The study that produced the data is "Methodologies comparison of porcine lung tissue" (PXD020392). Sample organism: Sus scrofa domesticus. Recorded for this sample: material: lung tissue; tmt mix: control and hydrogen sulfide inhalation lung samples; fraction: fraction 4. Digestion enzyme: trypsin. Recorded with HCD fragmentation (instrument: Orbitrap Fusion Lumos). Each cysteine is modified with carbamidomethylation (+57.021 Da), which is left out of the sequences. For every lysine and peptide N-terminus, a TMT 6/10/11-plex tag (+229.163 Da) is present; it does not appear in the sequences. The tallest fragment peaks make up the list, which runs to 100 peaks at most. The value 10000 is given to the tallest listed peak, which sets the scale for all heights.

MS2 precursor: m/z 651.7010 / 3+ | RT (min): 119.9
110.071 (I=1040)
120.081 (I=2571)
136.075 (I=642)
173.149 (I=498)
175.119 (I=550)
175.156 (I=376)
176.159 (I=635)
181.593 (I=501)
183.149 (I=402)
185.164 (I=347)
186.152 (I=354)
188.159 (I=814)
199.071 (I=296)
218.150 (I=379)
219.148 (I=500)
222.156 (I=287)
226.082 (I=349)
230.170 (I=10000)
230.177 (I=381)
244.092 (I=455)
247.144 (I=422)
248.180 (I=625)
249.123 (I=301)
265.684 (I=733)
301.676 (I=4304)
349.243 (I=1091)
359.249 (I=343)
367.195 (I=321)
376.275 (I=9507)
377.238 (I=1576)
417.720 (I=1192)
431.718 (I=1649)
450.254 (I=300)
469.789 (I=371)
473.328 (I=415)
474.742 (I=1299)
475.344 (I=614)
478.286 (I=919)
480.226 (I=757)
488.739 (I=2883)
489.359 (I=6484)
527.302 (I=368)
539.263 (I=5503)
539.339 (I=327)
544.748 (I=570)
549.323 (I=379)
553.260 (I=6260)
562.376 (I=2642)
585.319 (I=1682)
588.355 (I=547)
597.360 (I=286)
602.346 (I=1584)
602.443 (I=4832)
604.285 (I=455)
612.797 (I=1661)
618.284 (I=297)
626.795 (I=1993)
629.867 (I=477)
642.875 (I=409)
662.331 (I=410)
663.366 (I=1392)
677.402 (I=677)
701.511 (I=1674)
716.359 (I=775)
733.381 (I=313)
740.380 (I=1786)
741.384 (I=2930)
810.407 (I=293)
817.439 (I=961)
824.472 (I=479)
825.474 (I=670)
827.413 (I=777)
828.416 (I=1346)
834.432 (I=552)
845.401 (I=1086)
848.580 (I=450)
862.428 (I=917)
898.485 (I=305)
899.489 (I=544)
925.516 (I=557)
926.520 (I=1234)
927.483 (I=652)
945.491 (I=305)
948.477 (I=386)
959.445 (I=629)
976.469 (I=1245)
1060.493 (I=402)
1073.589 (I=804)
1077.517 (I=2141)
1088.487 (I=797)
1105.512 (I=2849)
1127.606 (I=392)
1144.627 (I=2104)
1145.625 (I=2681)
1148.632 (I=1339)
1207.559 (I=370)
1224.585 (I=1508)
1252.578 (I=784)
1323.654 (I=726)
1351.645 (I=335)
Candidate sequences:
1. RTDMENEFVIIK | 99%
Mods: only the fixed ones; Precursor error: +0.3 ppm; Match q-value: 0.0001; Measured neutral mass: 1952.081 Da; Order taken from the database: R1-D3
What each peak is:
  120.081 imm. F
  219.148 FV-CO internal
  226.082 EN-H2O internal
  230.170 cleaved tag
  244.092 EN internal
  247.144 FV internal
  301.676 b3²⁺
  359.249 y1-NH3
  367.195 b4²⁺
  376.275 y1
  431.718 b5²⁺
  480.226 b6-NH3²⁺
  488.739 b6²⁺
  489.359 y2
  544.748 b7-NH3²⁺
  553.260 b7²⁺
  585.319 b3-NH3
  602.346 b3
  602.443 y3
  618.284 b8-NH3²⁺
  626.795 b8²⁺
  701.511 y4
  716.359 b4-NH3
  733.381 b4
  834.432 a5
  845.401 b5-NH3
  848.580 y5
  862.428 b5
  948.477 a6
  959.445 b6-NH3
  976.469 b6
  1077.517 a7
  1088.487 b7-NH3
  1105.512 b7
  1224.585 a8
  1252.578 b8
  1323.654 a9
  1351.645 b9
Likely also present: FTFDSVK (2+, m/z 651.38): y2 475.344, b2 478.286, y3 562.376, y4 677.402, b4 740.380, y5 824.472, b5 827.413, y6 925.516